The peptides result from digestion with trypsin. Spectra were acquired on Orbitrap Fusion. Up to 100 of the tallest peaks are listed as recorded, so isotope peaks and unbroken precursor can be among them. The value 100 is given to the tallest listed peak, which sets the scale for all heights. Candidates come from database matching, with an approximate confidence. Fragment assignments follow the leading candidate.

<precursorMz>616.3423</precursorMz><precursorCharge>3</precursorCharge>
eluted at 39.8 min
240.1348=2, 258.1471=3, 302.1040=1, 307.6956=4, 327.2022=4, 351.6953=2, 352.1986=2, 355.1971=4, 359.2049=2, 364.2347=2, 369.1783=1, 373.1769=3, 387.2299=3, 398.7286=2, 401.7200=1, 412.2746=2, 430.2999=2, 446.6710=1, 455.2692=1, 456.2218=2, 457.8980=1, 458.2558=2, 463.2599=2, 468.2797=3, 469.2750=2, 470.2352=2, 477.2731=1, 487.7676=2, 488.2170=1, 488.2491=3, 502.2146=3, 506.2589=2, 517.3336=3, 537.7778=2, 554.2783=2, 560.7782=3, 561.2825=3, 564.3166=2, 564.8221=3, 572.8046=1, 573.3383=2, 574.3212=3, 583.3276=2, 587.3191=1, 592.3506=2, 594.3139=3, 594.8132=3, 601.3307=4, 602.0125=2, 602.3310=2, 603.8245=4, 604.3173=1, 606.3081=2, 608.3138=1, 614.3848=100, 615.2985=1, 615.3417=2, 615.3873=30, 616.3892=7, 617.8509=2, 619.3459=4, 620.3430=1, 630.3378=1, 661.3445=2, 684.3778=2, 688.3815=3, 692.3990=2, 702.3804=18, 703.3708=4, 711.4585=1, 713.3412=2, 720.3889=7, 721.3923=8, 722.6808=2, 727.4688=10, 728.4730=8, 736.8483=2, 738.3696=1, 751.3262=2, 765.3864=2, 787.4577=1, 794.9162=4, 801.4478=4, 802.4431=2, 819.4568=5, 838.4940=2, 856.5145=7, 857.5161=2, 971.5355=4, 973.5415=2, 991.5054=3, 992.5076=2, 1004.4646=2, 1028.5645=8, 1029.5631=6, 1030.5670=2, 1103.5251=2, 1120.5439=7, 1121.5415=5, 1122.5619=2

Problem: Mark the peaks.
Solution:
430.2999 y4
517.3336 y5
614.3848 y6
307.6956 y6++
727.4688 y7
364.2347 y7++
856.5145 y8
971.5355 y9
1028.5645 y10
564.3166 y11++
258.1471 b2
506.2589 b4
619.3459 b5
720.3889 b6
819.4568 b7
991.5054 b9
1120.5439 b10
560.7782 b10++
838.4940 y8-H2O
240.1348 b2-H2O
488.2491 b4-H2O
601.3307 b5-H2O
702.3804 b6-H2O
703.3708 b6-NH3
351.6953 b6-H2O++
801.4478 b7-H2O
401.7200 b7-NH3++
1103.5251 b10-NH3
608.3138 b11-H2O++
692.3990 a6
355.1971 int LPSG
468.2797 int PSGIL
352.1986 b6-H2O++ M+1
561.2825 b10++ M+1
602.3310 b5-H2O M+1
615.3873 y6 M+1
616.3892 y6 M+2
728.4730 y7 M+1
857.5161 y8 M+1
992.5076 b9 M+1
1029.5631 y10 M+1
1030.5670 y10 M+2
1121.5415 b10 M+1

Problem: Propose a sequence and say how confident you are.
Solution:
  EKFTITVGDELPSGILK [99%]

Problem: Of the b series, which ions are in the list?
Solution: b2, b4, b5, b6, b7, b9 and b10.

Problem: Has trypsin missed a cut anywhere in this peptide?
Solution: The sequence shows 1: after K2.

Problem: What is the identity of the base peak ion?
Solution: The ion observed at m/z 614.3848 is y6. It represents the last 6 residues (PSGILK), charge 1+.